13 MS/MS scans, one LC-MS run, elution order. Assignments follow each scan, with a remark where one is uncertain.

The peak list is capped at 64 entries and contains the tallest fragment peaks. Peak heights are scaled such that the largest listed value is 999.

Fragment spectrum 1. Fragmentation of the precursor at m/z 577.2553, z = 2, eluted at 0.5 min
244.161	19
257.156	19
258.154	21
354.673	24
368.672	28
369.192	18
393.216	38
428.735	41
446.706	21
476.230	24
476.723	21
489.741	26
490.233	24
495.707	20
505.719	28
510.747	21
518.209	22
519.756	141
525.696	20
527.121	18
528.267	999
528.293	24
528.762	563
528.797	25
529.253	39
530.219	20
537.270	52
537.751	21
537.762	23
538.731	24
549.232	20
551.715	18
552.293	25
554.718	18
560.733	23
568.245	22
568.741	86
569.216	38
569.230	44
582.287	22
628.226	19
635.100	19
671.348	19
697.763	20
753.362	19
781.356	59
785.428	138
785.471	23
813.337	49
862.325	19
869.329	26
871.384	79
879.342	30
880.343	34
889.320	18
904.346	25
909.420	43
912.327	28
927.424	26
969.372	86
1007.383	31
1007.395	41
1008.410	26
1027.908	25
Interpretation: SNS[Phospho]PRGEAQK [0.70] or S[Phospho]NSPRGEAQK [0.20]
The fragments leave the site open.
Peak annotations, assuming the first:
244.161	19	?
257.156	19	?
258.154	21	?
354.673	24	?
368.672	28	?
369.192	18	?
393.216	38	y7++
428.735	41	?
446.706	21	?
476.230	24	?
476.723	21	y8++
489.741	26	?
490.233	24	?
495.707	20	?
505.719	28	?
510.747	21	?
518.209	22	?
519.756	141	?
525.696	20	?
527.121	18	?
528.267	999	precursor-H3PO4++
528.293	24	?
528.762	563	?
528.797	25	?
529.253	39	?
530.219	20	?
537.270	52	?
537.751	21	?
537.762	23	?
538.731	24	?
549.232	20	?
551.715	18	?
552.293	25	?
554.718	18	?
560.733	23	?
568.245	22	precursor-H2O++
568.741	86	precursor-NH3++
569.216	38	?
569.230	44	?
582.287	22	?
628.226	19	?
635.100	19	?
671.348	19	y6-NH3
697.763	20	?
753.362	19	?
781.356	59	b8-H3PO4
785.428	138	y7
785.471	23	?
813.337	49	?
862.325	19	b8-NH3
869.329	26	?
871.384	79	?
879.342	30	b8
880.343	34	?
889.320	18	?
904.346	25	?
909.420	43	b9-H3PO4
912.327	28	?
927.424	26	?
969.372	86	?
1007.383	31	?
1007.395	41	b9
1008.410	26	?
1027.908	25	?

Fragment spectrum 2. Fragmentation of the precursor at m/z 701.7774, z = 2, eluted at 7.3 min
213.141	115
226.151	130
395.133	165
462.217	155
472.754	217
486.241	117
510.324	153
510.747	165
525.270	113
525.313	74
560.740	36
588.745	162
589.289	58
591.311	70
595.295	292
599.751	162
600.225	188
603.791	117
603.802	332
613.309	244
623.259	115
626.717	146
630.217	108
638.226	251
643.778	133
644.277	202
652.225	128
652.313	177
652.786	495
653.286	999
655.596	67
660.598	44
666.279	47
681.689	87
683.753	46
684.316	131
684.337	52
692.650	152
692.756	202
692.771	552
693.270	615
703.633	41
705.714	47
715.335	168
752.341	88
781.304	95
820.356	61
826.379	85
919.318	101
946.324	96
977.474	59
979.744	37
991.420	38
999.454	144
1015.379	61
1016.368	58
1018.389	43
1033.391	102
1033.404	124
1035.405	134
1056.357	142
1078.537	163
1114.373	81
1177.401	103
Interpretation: KPSGDS[Phospho]QPSS[Phospho]PR [0.40] or KPS[Phospho]GDSQPSS[Phospho]PR [0.30] or KPSGDS[Phospho]QPS[Phospho]SPR [0.10] or KPS[Phospho]GDSQPS[Phospho]SPR [0.05]
The fragments leave the site open.
Peak annotations, assuming the first:
213.141	115	?
226.151	130	b2
395.133	165	?
462.217	155	?
472.754	217	?
486.241	117	?
510.324	153	?
510.747	165	?
525.270	113	y5-H3PO4
525.313	74	?
560.740	36	?
588.745	162	y11-H3PO4++
589.289	58	?
591.311	70	?
595.295	292	?
599.751	162	?
600.225	188	?
603.791	117	?
603.802	332	?
613.309	244	?
623.259	115	y5
626.717	146	?
630.217	108	?
638.226	251	?
643.778	133	?
644.277	202	?
652.225	128	b6
652.313	177	?
652.786	495	precursor-H3PO4++
653.286	999	?
655.596	67	?
660.598	44	?
666.279	47	?
681.689	87	?
683.753	46	?
684.316	131	?
684.337	52	?
692.650	152	?
692.756	202	?
692.771	552	precursor-H2O++
693.270	615	precursor-NH3++
703.633	41	?
705.714	47	?
715.335	168	?
752.341	88	?
781.304	95	?
820.356	61	?
826.379	85	?
919.318	101	?
946.324	96	?
977.474	59	?
979.744	37	?
991.420	38	?
999.454	144	?
1015.379	61	?
1016.368	58	?
1018.389	43	?
1033.391	102	?
1033.404	124	b10-H3PO4
1035.405	134	?
1056.357	142	?
1078.537	163	?
1114.373	81	?
1177.401	103	y10

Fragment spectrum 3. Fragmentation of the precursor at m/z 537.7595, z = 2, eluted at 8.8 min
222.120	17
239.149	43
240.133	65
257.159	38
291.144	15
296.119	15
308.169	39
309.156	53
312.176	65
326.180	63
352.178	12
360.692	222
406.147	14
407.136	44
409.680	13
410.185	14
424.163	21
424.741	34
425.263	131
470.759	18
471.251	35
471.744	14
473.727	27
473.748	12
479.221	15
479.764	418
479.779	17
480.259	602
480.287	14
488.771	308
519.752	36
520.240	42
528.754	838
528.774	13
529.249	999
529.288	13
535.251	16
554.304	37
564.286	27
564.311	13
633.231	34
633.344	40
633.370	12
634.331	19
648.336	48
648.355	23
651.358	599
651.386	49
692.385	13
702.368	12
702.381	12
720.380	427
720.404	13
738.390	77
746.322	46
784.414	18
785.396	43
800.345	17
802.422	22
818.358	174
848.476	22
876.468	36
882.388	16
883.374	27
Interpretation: QKS[Phospho]PEIHR [0.99]
Peak annotations:
222.120	17	?
239.149	43	b2-H2O
240.133	65	b2-NH3
257.159	38	b2
291.144	15	?
296.119	15	?
308.169	39	?
309.156	53	?
312.176	65	y2
326.180	63	y5++
352.178	12	?
360.692	222	y6-H3PO4++
406.147	14	b3-H2O
407.136	44	b3-NH3
409.680	13	y6++
410.185	14	?
424.163	21	b3
424.741	34	y7-H3PO4++
425.263	131	y3
470.759	18	?
471.251	35	?
471.744	14	?
473.727	27	y7++
473.748	12	?
479.221	15	?
479.764	418	?
479.779	17	?
480.259	602	?
480.287	14	?
488.771	308	precursor-H3PO4++
519.752	36	?
520.240	42	?
528.754	838	precursor-H2O++
528.774	13	?
529.249	999	precursor-NH3++
529.288	13	?
535.251	16	?
554.304	37	y4
564.286	27	?
564.311	13	?
633.231	34	b5-NH3
633.344	40	y5-H2O
633.370	12	?
634.331	19	y5-NH3
648.336	48	?
648.355	23	?
651.358	599	y5
651.386	49	?
692.385	13	?
702.368	12	?
702.381	12	?
720.380	427	y6-H3PO4
720.404	13	?
738.390	77	?
746.322	46	b6-NH3
784.414	18	?
785.396	43	?
800.345	17	y6-H2O
802.422	22	b7-H3PO4
818.358	174	y6
848.476	22	y7-H3PO4
876.468	36	?
882.388	16	b7-H2O
883.374	27	b7-NH3

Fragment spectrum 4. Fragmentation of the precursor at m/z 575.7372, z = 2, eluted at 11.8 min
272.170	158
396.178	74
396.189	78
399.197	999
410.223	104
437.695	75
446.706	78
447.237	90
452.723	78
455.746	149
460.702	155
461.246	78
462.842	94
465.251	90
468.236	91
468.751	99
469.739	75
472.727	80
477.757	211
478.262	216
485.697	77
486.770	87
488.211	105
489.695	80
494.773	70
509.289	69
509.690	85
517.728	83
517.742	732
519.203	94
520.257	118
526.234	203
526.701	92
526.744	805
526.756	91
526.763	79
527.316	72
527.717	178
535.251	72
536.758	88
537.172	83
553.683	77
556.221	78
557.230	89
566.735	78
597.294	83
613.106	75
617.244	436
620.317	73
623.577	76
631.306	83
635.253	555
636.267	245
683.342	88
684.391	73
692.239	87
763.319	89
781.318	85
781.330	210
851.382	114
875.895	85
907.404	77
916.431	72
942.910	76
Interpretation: RS[Phospho]TSLSS[Phospho]PR [0.20] or RSTSLS[Phospho]S[Phospho]PR [0.20] or RSTS[Phospho]LSS[Phospho]PR [0.10] or RST[Phospho]SLSS[Phospho]PR [0.05] or another sequence or form [0.45]
The fragments leave the site open.
Peak annotations, assuming the first:
272.170	158	y2
396.178	74	?
396.189	78	?
399.197	999	?
410.223	104	?
437.695	75	?
446.706	78	?
447.237	90	?
452.723	78	?
455.746	149	?
460.702	155	?
461.246	78	?
462.842	94	?
465.251	90	?
468.236	91	?
468.751	99	?
469.739	75	?
472.727	80	?
477.757	211	?
478.262	216	?
485.697	77	?
486.770	87	?
488.211	105	?
489.695	80	?
494.773	70	?
509.289	69	?
509.690	85	?
517.728	83	?
517.742	732	?
519.203	94	?
520.257	118	?
526.234	203	?
526.701	92	?
526.744	805	precursor-H3PO4++
526.756	91	?
526.763	79	?
527.316	72	?
527.717	178	?
535.251	72	?
536.758	88	?
537.172	83	?
553.683	77	?
556.221	78	?
557.230	89	?
566.735	78	precursor-H2O++
597.294	83	?
613.106	75	?
617.244	436	?
620.317	73	?
623.577	76	?
631.306	83	?
635.253	555	?
636.267	245	?
683.342	88	?
684.391	73	?
692.239	87	?
763.319	89	?
781.318	85	b7-H3PO4
781.330	210	?
851.382	114	?
875.895	85	?
907.404	77	?
916.431	72	?
942.910	76	?

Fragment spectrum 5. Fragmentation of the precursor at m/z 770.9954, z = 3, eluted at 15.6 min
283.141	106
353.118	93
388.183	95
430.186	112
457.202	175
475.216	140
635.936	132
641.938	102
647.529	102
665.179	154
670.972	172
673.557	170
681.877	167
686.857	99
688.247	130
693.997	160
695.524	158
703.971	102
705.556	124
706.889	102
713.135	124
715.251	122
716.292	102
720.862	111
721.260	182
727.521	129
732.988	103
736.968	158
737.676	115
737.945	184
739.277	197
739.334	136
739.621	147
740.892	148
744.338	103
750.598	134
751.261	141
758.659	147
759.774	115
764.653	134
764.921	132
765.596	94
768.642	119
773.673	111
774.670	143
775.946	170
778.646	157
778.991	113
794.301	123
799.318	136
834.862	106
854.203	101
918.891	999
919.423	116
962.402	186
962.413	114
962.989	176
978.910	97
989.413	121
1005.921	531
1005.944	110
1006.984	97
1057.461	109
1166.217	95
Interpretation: SNVSSPAT[Phospho]PTASSSSSTT[Phospho]PTRK [0.10] or SNVSSPAT[Phospho]PTAS[Phospho]SSSSTTPTRK [0.05] or SNVSSPAT[Phospho]PTASSSSS[Phospho]TTPTRK [0.05] or SNVSSPAT[Phospho]PTASS[Phospho]SSSTTPTRK [0.05] or another sequence or form [0.75]
The fragments leave the site open.
Peak annotations, assuming the first:
283.141	106	b3-H2O
353.118	93	?
388.183	95	b4
430.186	112	?
457.202	175	b5-H2O
475.216	140	b5
635.936	132	?
641.938	102	?
647.529	102	?
665.179	154	?
670.972	172	?
673.557	170	?
681.877	167	?
686.857	99	?
688.247	130	?
693.997	160	?
695.524	158	?
703.971	102	y20+++
705.556	124	?
706.889	102	?
713.135	124	?
715.251	122	?
716.292	102	?
720.862	111	?
721.260	182	?
727.521	129	?
732.988	103	?
736.968	158	?
737.676	115	?
737.945	184	?
739.277	197	?
739.334	136	?
739.621	147	?
740.892	148	?
744.338	103	y14++
750.598	134	?
751.261	141	?
758.659	147	?
759.774	115	?
764.653	134	?
764.921	132	?
765.596	94	?
768.642	119	?
773.673	111	?
774.670	143	?
775.946	170	?
778.646	157	?
778.991	113	?
794.301	123	?
799.318	136	?
834.862	106	y15++
854.203	101	?
918.891	999	y17++
919.423	116	?
962.402	186	?
962.413	114	y18++
962.989	176	?
978.910	97	?
989.413	121	?
1005.921	531	y19++
1005.944	110	?
1006.984	97	?
1057.461	109	?
1166.217	95	?

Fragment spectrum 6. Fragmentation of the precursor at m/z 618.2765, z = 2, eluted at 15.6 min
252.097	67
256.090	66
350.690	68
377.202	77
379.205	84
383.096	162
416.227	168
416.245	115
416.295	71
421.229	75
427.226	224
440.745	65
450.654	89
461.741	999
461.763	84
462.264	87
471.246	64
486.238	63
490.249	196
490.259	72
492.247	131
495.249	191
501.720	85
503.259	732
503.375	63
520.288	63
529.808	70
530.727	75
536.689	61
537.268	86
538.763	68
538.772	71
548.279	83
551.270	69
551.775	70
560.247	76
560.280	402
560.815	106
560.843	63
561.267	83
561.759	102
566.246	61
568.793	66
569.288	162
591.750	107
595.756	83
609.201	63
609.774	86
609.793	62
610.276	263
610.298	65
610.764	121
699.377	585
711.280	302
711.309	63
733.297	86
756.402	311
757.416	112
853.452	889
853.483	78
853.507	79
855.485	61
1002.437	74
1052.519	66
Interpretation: NTS[Phospho]PGPVSSPGR [0.95] or NT[Phospho]SPGPVSSPGR [0.05]
The fragments leave the site open.
Peak annotations, assuming the first:
252.097	67	?
256.090	66	?
350.690	68	?
377.202	77	?
379.205	84	?
383.096	162	b3
416.227	168	y4
416.245	115	?
416.295	71	?
421.229	75	?
427.226	224	y9++
440.745	65	?
450.654	89	?
461.741	999	y10-H3PO4++
461.763	84	?
462.264	87	?
471.246	64	?
486.238	63	y5-NH3
490.249	196	?
490.259	72	?
492.247	131	?
495.249	191	?
501.720	85	y10-H2O++
503.259	732	y5
503.375	63	?
520.288	63	?
529.808	70	?
530.727	75	?
536.689	61	?
537.268	86	?
538.763	68	?
538.772	71	?
548.279	83	?
551.270	69	?
551.775	70	?
560.247	76	?
560.280	402	?
560.815	106	?
560.843	63	?
561.267	83	?
561.759	102	?
566.246	61	?
568.793	66	?
569.288	162	precursor-H3PO4++
591.750	107	?
595.756	83	?
609.201	63	?
609.774	86	?
609.793	62	?
610.276	263	?
610.298	65	?
610.764	121	?
699.377	585	y7
711.280	302	?
711.309	63	?
733.297	86	b7
756.402	311	y8
757.416	112	?
853.452	889	y9
853.483	78	?
853.507	79	?
855.485	61	?
1002.437	74	y10-H2O
1052.519	66	?

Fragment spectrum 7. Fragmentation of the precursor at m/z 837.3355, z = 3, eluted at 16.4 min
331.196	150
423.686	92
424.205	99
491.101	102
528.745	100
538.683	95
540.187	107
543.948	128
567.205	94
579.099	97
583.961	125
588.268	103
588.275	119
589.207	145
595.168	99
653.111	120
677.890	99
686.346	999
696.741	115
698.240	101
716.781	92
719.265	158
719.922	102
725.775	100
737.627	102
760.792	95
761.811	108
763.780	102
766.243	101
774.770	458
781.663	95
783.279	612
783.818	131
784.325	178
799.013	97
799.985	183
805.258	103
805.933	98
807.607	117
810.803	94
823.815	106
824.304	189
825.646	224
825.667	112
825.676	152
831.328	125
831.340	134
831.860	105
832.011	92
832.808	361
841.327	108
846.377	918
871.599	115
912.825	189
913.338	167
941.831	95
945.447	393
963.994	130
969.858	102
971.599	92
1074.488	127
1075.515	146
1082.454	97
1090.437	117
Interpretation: HT[Phospho]PNTSDNEGSDTEVC[Carbamidomethyl]GPNSPSK [0.40] or HTPNTS[Phospho]DNEGSDTEVC[Carbamidomethyl]GPNSPSK [0.30] or HTPNT[Phospho]SDNEGSDTEVC[Carbamidomethyl]GPNSPSK [0.15] or another sequence or form [0.15]
The fragments leave the site open.
Peak annotations, assuming the first:
331.196	150	y3
423.686	92	y8++
424.205	99	?
491.101	102	?
528.745	100	y10-H2O++
538.683	95	b9++
540.187	107	?
543.948	128	?
567.205	94	b10++
579.099	97	?
583.961	125	?
588.268	103	?
588.275	119	y11++
589.207	145	?
595.168	99	?
653.111	120	?
677.890	99	?
686.346	999	y7
696.741	115	?
698.240	101	?
716.781	92	?
719.265	158	?
719.922	102	?
725.775	100	?
737.627	102	?
760.792	95	?
761.811	108	?
763.780	102	?
766.243	101	?
774.770	458	b14-NH3++
781.663	95	?
783.279	612	b14++
783.818	131	b15-H3PO4++
784.325	178	b15-H3PO4++ M+1
799.013	97	?
799.985	183	?
805.258	103	?
805.933	98	?
807.607	117	?
810.803	94	?
823.815	106	b15-H2O++
824.304	189	b15-NH3++
825.646	224	?
825.667	112	?
825.676	152	?
831.328	125	precursor-H2O+++
831.340	134	?
831.860	105	?
832.011	92	?
832.808	361	b15++
841.327	108	?
846.377	918	y8
871.599	115	?
912.825	189	b16++
913.338	167	?
941.831	95	?
945.447	393	y9
963.994	130	?
969.858	102	?
971.599	92	?
1074.488	127	y10
1075.515	146	?
1082.454	97	?
1090.437	117	?

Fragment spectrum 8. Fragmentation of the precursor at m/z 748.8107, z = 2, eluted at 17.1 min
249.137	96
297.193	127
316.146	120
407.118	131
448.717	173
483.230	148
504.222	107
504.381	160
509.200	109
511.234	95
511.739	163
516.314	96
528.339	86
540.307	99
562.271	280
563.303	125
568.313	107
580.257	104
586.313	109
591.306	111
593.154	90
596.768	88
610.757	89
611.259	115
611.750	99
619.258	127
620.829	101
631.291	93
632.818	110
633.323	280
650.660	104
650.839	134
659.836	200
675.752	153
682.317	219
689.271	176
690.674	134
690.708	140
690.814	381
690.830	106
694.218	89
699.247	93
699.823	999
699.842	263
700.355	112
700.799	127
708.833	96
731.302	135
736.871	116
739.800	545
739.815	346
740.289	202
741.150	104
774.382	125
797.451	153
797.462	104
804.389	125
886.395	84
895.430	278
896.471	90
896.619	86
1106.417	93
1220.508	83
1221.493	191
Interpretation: EFTGS[Phospho]PPSS[Phospho]ATKK [0.50] or EFTGS[Phospho]PPSSAT[Phospho]KK [0.25] or EFTGS[Phospho]PPS[Phospho]SATKK [0.20]
The fragments leave the site open.
Peak annotations, assuming the first:
249.137	96	?
297.193	127	?
316.146	120	?
407.118	131	?
448.717	173	?
483.230	148	?
504.222	107	b5-H3PO4
504.381	160	?
509.200	109	?
511.234	95	y10-H3PO4++
511.739	163	?
516.314	96	y5-H3PO4
528.339	86	?
540.307	99	?
562.271	280	?
563.303	125	?
568.313	107	?
580.257	104	?
586.313	109	?
591.306	111	?
593.154	90	?
596.768	88	?
610.757	89	y11++
611.259	115	y11++ M+1
611.750	99	?
619.258	127	?
620.829	101	?
631.291	93	?
632.818	110	?
633.323	280	?
650.660	104	?
650.839	134	?
659.836	200	?
675.752	153	b12++
682.317	219	?
689.271	176	?
690.674	134	?
690.708	140	?
690.814	381	?
690.830	106	?
694.218	89	?
699.247	93	b6
699.823	999	precursor-H3PO4++
699.842	263	?
700.355	112	?
700.799	127	?
708.833	96	?
731.302	135	?
736.871	116	?
739.800	545	precursor-H2O++
739.815	346	?
740.289	202	precursor-NH3++
741.150	104	?
774.382	125	?
797.451	153	y8-H3PO4
797.462	104	?
804.389	125	?
886.395	84	?
895.430	278	y8
896.471	90	?
896.619	86	?
1106.417	93	?
1220.508	83	y11
1221.493	191	?

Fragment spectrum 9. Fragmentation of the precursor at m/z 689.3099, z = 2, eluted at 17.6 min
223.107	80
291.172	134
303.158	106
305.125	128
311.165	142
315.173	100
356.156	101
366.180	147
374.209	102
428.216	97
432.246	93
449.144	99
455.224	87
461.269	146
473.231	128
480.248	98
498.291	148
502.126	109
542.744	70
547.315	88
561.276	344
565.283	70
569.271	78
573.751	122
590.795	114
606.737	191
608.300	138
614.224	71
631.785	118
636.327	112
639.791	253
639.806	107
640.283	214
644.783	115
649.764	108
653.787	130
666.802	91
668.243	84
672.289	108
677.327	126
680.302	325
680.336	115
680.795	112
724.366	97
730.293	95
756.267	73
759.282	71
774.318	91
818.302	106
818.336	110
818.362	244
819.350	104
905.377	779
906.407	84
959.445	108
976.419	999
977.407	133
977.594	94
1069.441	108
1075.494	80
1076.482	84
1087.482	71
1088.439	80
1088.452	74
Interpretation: ASGSVASNY[Phospho]GISGK [0.98]
Peak annotations:
223.107	80	?
291.172	134	y3
303.158	106	?
305.125	128	?
311.165	142	?
315.173	100	?
356.156	101	?
366.180	147	?
374.209	102	?
428.216	97	?
432.246	93	?
449.144	99	?
455.224	87	b6-H2O
461.269	146	y5
473.231	128	b6
480.248	98	?
498.291	148	?
502.126	109	?
542.744	70	?
547.315	88	?
561.276	344	?
565.283	70	?
569.271	78	?
573.751	122	?
590.795	114	?
606.737	191	?
608.300	138	?
614.224	71	?
631.785	118	?
636.327	112	?
639.791	253	?
639.806	107	?
640.283	214	?
644.783	115	y13-H2O++
649.764	108	?
653.787	130	y13++
666.802	91	?
668.243	84	?
672.289	108	?
677.327	126	?
680.302	325	precursor-H2O++
680.336	115	?
680.795	112	precursor-NH3++
724.366	97	?
730.293	95	?
756.267	73	?
759.282	71	?
774.318	91	?
818.302	106	?
818.336	110	y7
818.362	244	?
819.350	104	?
905.377	779	y8
906.407	84	?
959.445	108	?
976.419	999	y9
977.407	133	?
977.594	94	?
1069.441	108	b11-H2O
1075.494	80	y10
1076.482	84	?
1087.482	71	?
1088.439	80	?
1088.452	74	?

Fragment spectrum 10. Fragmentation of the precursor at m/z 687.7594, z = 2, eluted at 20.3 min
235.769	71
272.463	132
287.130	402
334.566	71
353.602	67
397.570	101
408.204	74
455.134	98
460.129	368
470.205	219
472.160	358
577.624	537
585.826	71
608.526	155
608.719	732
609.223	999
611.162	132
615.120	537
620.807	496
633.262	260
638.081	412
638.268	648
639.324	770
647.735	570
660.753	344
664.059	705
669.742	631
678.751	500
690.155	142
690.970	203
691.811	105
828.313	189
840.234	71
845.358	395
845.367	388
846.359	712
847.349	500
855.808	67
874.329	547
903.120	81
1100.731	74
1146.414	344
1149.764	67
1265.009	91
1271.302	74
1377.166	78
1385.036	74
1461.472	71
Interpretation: SAAGY[Phospho]PDYYC[Carbamidomethyl]K [0.90] or S[Phospho]AAGYPDYYC[Carbamidomethyl]K [0.05]
The fragments leave the site open.
Peak annotations, assuming the first:
235.769	71	?
272.463	132	?
287.130	402	b4
334.566	71	?
353.602	67	?
397.570	101	?
408.204	74	?
455.134	98	?
460.129	368	?
470.205	219	y3
472.160	358	?
577.624	537	?
585.826	71	?
608.526	155	?
608.719	732	y9++
609.223	999	y9++ M+1
611.162	132	?
615.120	537	?
620.807	496	?
633.262	260	y4
638.081	412	?
638.268	648	?
639.324	770	?
647.735	570	?
660.753	344	?
664.059	705	?
669.742	631	?
678.751	500	precursor-H2O++
690.155	142	?
690.970	203	?
691.811	105	?
828.313	189	y6-NH3
840.234	71	?
845.358	395	y6
845.367	388	?
846.359	712	?
847.349	500	?
855.808	67	?
874.329	547	?
903.120	81	?
1100.731	74	?
1146.414	344	?
1149.764	67	?
1265.009	91	?
1271.302	74	?
1377.166	78	?
1385.036	74	?
1461.472	71	?

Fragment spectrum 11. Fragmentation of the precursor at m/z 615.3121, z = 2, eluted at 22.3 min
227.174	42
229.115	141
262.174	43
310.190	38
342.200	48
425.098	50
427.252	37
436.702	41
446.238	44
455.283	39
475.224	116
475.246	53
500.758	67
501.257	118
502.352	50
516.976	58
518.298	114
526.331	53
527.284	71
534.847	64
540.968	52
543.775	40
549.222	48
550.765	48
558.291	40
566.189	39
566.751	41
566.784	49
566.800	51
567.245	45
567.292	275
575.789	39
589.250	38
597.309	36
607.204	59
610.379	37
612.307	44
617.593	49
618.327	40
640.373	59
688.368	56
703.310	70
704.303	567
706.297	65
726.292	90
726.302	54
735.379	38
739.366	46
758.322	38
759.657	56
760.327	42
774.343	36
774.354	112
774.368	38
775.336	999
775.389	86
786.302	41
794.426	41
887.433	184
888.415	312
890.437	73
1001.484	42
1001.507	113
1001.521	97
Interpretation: VEAQVYILS[Phospho]K [0.30] or VEAQVY[Phospho]ILSK [0.25] or another sequence or form [0.45]
The fragments leave the site open.
Peak annotations, assuming the first:
227.174	42	?
229.115	141	b2
262.174	43	?
310.190	38	?
342.200	48	?
425.098	50	?
427.252	37	?
436.702	41	?
446.238	44	?
455.283	39	?
475.224	116	?
475.246	53	?
500.758	67	?
501.257	118	y8++
502.352	50	?
516.976	58	?
518.298	114	?
526.331	53	?
527.284	71	b5
534.847	64	?
540.968	52	?
543.775	40	?
549.222	48	?
550.765	48	?
558.291	40	?
566.189	39	?
566.751	41	?
566.784	49	?
566.800	51	?
567.245	45	?
567.292	275	?
575.789	39	?
589.250	38	?
597.309	36	?
607.204	59	?
610.379	37	?
612.307	44	?
617.593	49	?
618.327	40	?
640.373	59	?
688.368	56	?
703.310	70	?
704.303	567	?
706.297	65	?
726.292	90	?
726.302	54	?
735.379	38	?
739.366	46	?
758.322	38	?
759.657	56	?
760.327	42	?
774.343	36	?
774.354	112	?
774.368	38	?
775.336	999	?
775.389	86	?
786.302	41	?
794.426	41	?
887.433	184	?
888.415	312	?
890.437	73	?
1001.484	42	?
1001.507	113	y8
1001.521	97	?
Looks chimeric with: VEIIANDQGNR, charge 2, m/z 614.82; its peaks: b3 at 342.20; b4 at 455.28; y6 at 703.31; y7 at 774.35; y8 at 887.43

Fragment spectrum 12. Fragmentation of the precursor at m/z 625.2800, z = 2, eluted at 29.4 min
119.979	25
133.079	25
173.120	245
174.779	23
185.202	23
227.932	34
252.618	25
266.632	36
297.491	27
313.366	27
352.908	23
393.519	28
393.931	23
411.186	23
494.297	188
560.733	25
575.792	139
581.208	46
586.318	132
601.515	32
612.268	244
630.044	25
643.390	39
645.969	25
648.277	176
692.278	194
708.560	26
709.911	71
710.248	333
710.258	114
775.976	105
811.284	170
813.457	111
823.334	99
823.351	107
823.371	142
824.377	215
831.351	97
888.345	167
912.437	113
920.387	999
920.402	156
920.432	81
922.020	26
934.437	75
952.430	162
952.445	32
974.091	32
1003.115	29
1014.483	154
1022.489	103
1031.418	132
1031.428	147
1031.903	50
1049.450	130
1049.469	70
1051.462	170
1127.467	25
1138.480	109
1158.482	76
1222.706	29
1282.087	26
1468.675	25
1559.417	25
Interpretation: TVEPLEY[Phospho]YR [0.55] or TVEPLEYY[Phospho]R [0.45]
The fragments leave the site open.
Peak annotations, assuming the first:
119.979	25	?
133.079	25	?
173.120	245	?
174.779	23	?
185.202	23	?
227.932	34	?
252.618	25	?
266.632	36	?
297.491	27	?
313.366	27	?
352.908	23	?
393.519	28	?
393.931	23	?
411.186	23	?
494.297	188	?
560.733	25	?
575.792	139	?
581.208	46	y3
586.318	132	?
601.515	32	?
612.268	244	?
630.044	25	?
643.390	39	?
645.969	25	?
648.277	176	?
692.278	194	?
708.560	26	?
709.911	71	?
710.248	333	y4
710.258	114	?
775.976	105	?
811.284	170	?
813.457	111	?
823.334	99	y5
823.351	107	?
823.371	142	?
824.377	215	?
831.351	97	?
888.345	167	?
912.437	113	?
920.387	999	y6
920.402	156	?
920.432	81	?
922.020	26	?
934.437	75	?
952.430	162	?
952.445	32	?
974.091	32	?
1003.115	29	?
1014.483	154	?
1022.489	103	?
1031.418	132	?
1031.428	147	y7-H2O
1031.903	50	?
1049.450	130	?
1049.469	70	?
1051.462	170	?
1127.467	25	?
1138.480	109	?
1158.482	76	?
1222.706	29	?
1282.087	26	?
1468.675	25	?
1559.417	25	?

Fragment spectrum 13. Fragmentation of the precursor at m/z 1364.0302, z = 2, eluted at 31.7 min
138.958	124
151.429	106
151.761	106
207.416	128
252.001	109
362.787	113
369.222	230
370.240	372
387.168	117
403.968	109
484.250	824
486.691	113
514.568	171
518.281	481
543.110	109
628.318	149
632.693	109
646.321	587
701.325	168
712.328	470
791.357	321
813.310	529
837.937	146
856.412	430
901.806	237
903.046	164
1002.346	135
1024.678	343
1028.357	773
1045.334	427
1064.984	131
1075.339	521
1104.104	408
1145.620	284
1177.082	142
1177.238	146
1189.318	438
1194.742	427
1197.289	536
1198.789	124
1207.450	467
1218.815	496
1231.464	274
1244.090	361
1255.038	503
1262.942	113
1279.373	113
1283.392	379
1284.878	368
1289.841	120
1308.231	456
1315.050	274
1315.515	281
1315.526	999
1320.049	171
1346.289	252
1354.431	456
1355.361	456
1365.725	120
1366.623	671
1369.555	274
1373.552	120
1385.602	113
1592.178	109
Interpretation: AGEQQLSEPEDMEMEAGDT[Phospho]DDPPR [0.45] or AGEQQLS[Phospho]EPEDMEMEAGDTDDPPR [0.15] or another sequence or form [0.40]
The fragments leave the site open.
Peak annotations, assuming the first:
138.958	124	?
151.429	106	?
151.761	106	?
207.416	128	?
252.001	109	?
362.787	113	?
369.222	230	y3
370.240	372	?
387.168	117	?
403.968	109	?
484.250	824	y4
486.691	113	?
514.568	171	?
518.281	481	?
543.110	109	?
628.318	149	?
632.693	109	?
646.321	587	?
701.325	168	?
712.328	470	?
791.357	321	?
813.310	529	?
837.937	146	?
856.412	430	?
901.806	237	?
903.046	164	?
1002.346	135	?
1024.678	343	?
1028.357	773	?
1045.334	427	?
1064.984	131	?
1075.339	521	?
1104.104	408	?
1145.620	284	?
1177.082	142	?
1177.238	146	?
1189.318	438	?
1194.742	427	?
1197.289	536	?
1198.789	124	?
1207.450	467	?
1218.815	496	?
1231.464	274	?
1244.090	361	?
1255.038	503	?
1262.942	113	?
1279.373	113	?
1283.392	379	?
1284.878	368	?
1289.841	120	?
1308.231	456	?
1315.050	274	precursor-H3PO4++
1315.515	281	?
1315.526	999	b12
1320.049	171	?
1346.289	252	?
1354.431	456	?
1355.361	456	?
1365.725	120	?
1366.623	671	?
1369.555	274	?
1373.552	120	?
1385.602	113	?
1592.178	109	?

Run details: organism=Homo sapiens. Experimental condition: strain: HEK293T; material: cell lysate; extract: TiO2 phosphopeptide enrichment. Digestion protease: trypsin.